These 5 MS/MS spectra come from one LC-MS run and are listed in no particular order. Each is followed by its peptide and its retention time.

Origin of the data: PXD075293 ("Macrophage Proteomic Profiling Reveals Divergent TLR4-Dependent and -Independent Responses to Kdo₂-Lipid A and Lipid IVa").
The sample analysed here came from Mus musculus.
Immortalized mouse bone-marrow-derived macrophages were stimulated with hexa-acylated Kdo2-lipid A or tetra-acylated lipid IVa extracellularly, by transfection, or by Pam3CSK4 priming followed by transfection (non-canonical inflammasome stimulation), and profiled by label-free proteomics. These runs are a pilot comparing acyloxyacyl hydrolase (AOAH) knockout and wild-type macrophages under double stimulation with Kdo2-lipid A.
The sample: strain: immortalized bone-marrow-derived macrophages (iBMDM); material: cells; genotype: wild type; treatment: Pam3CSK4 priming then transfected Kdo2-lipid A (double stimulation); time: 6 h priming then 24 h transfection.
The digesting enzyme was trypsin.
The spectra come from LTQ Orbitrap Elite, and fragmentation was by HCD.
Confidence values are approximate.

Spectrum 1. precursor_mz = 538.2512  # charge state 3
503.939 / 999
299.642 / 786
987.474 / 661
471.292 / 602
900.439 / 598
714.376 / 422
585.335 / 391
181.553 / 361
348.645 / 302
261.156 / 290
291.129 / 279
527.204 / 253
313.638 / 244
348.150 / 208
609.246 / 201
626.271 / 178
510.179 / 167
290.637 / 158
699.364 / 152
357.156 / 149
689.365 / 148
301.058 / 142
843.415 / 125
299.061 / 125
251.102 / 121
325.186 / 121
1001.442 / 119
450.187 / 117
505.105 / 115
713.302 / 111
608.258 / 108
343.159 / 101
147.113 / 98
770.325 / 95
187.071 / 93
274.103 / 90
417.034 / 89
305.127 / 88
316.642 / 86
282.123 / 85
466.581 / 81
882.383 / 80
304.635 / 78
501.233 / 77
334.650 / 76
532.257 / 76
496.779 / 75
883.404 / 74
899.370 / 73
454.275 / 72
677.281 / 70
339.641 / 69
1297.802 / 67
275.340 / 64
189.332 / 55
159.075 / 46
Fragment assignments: 987.474 = y9, 471.292 = y4, 900.439 = y8, 714.376 = y6, 585.335 = y5, 348.645 = b6-NH3++, 261.156 = y2, 527.204 = b4, 313.638 = b5++, 348.150 = b6-H2O++, 609.246 = b5-NH3, 626.271 = b5, 510.179 = b4-NH3, 357.156 = b6++, 843.415 = y7, 325.186 = internal NPL, 450.187 = b8++, 713.302 = b6, 608.258 = b5-H2O, 147.113 = y1, 770.325 = b7, 187.071 = internal GE, 274.103 = internal SGE, 305.127 = b5-NH3++, 304.635 = b5-H2O++, 899.370 = b8, 159.075 = internal GE-CO
Peptide candidates:
- QHM(ox)NVSGEENPLNK (firm, 99%)
RT (min): 40.0

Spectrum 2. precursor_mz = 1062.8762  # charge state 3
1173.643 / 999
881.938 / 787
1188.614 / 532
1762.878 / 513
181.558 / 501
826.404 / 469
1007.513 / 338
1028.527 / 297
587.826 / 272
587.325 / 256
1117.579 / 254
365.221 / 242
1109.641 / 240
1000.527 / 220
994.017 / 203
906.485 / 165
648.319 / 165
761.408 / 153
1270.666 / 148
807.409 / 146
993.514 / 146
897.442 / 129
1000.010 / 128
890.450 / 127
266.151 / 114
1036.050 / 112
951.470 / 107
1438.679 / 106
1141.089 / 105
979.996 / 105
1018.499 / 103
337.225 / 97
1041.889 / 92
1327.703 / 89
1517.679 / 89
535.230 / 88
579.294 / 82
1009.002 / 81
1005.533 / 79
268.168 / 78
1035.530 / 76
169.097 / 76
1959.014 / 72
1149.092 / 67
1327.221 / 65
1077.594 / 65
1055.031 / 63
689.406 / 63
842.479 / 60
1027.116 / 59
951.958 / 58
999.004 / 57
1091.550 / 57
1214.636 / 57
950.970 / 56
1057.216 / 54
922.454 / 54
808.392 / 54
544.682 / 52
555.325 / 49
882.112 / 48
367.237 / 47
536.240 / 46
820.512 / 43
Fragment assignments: 1173.643 = y11, 1188.614 = b10, 1007.513 = b18++, 587.826 = y11++ isotope, 587.325 = y11++, 1117.579 = b9, 1109.641 = y11-CH4SO, 906.485 = y8, 648.319 = b5, 761.408 = b6, 807.409 = y7, 1000.010 = y19++, 890.450 = b7, 951.470 = y18++, 1141.089 = b21++, 1018.499 = b8, 535.230 = b4, 579.294 = y5, 1005.533 = y9, 268.168 = internal VAP, 1035.530 = y20++, 169.097 = internal AP, 1149.092 = y22++, 842.479 = y8-CH4SO, 999.004 = b18-NH3++, 1091.550 = b20++, 950.970 = b17++, 1057.216 = prec-NH3+++, 922.454 = b16++, 555.325 = y11-CH4SO++, 367.237 = internal PAVV
Peptide candidates:
- AYYHLLEQVAPKGDEEGIPAVVIDM(ox)SGLR (firm, 99%)
RT (min): 101.8

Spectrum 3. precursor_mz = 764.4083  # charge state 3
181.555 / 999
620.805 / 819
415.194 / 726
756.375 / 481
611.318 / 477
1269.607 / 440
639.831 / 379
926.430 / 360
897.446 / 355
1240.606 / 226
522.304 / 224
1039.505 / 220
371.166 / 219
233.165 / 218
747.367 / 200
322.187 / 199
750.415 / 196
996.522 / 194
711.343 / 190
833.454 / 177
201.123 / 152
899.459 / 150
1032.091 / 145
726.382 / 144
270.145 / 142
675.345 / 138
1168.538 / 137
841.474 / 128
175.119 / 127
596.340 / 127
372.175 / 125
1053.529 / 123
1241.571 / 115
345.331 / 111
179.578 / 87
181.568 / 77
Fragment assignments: 611.318 = y10++, 639.831 = y11++, 897.446 = y7, 522.304 = y4, 322.187 = y2, 750.415 = y6, 996.522 = y8, 833.454 = y7-CH4SO, 675.345 = y12++, 841.474 = b8, 175.119 = y1, 596.340 = b6-H2O
Peptide candidates:
- VSINTVNLTAGPQVM(ox)EVTVFR (firm, 99%)
RT (min): 102.8

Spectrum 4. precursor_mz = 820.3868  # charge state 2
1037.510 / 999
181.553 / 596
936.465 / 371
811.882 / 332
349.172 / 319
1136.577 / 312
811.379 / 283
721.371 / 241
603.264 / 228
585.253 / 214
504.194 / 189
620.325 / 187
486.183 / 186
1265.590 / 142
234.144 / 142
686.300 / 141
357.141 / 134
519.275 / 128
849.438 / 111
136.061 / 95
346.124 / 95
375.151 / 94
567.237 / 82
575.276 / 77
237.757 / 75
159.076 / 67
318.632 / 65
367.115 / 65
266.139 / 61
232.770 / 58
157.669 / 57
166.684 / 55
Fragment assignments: 1037.510 = y10, 936.465 = y9, 811.882 = prec-NH3++, 349.172 = y3, 1136.577 = y11, 811.379 = prec-H2O++, 721.371 = y7, 603.264 = b6, 585.253 = b6-H2O, 504.194 = b5, 620.325 = y6, 486.183 = b5-H2O, 234.144 = y2, 686.300 = b7-H2O, 357.141 = b4-H2O, 519.275 = y5, 849.438 = y8, 346.124 = internal SEE, 375.151 = b4, 159.076 = b2
Peptide candidates:
- TGSEEVTSQTTGIDSK (firm, 99%)
RT (min): 48.1

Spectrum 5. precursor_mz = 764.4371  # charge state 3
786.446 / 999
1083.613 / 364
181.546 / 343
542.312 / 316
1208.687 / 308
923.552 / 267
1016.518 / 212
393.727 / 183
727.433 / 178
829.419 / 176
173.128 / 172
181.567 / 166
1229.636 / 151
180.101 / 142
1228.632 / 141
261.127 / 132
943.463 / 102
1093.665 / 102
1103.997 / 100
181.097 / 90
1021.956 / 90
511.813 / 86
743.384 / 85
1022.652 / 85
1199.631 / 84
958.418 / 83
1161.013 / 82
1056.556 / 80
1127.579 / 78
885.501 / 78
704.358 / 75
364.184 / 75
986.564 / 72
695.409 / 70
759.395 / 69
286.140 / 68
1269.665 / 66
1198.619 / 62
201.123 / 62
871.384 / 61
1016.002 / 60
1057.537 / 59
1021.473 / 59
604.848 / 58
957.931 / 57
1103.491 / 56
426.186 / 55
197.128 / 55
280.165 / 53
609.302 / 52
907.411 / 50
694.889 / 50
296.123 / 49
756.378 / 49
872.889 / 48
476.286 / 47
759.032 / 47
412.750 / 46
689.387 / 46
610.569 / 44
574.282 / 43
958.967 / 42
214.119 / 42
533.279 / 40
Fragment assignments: 786.446 = y7, 1083.613 = y10, 542.312 = y10++, 1208.687 = b12, 923.552 = b9, 393.727 = y7++, 727.433 = b7, 173.128 = internal TV-CO, 1093.665 = b11, 511.813 = b10++, 1199.631 = y11 isotope, 885.501 = y8, 986.564 = y9, 286.140 = internal LGD, 1269.665 = y12, 1198.619 = y11, 201.123 = internal TV, 604.848 = b12++, 197.128 = internal VP, 694.889 = b14-H2O++, 476.286 = y4, 412.750 = b8++, 689.387 = y6, 214.119 = internal NV
Peptide candidates:
- KTLLGDVPVVADPTVPNVTVTR (firm, 99%)
RT (min): 95.3